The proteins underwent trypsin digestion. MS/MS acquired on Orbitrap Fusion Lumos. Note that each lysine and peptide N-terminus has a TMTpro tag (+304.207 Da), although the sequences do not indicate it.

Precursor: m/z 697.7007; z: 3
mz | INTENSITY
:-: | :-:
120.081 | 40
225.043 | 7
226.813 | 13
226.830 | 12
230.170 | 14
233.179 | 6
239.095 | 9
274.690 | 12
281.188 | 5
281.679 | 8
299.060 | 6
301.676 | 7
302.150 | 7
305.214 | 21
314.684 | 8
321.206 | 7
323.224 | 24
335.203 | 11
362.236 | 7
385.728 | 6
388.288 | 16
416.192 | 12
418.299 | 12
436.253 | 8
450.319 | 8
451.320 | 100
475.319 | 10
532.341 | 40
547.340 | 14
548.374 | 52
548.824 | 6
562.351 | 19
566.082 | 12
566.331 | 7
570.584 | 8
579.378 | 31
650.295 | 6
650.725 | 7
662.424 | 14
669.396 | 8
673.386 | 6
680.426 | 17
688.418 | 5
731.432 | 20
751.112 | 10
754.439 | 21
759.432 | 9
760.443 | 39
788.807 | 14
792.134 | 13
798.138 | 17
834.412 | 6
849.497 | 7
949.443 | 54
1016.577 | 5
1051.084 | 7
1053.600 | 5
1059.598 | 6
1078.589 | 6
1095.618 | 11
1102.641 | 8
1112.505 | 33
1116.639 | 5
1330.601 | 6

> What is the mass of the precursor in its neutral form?
Using (m/z − 1.00728) × 3, the mass is 2090.080 Da.

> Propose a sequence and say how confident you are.
1. LEN(deam)GDDYFAVNPK: good

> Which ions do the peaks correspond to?
120.081	immonium F
274.690	y2^2
305.214	cleaved tag
418.299	b1
451.320	y1
547.340	b2
548.374	y2
662.424	y3
834.412	b5
949.443	b6
1112.505	b7
1330.601	b9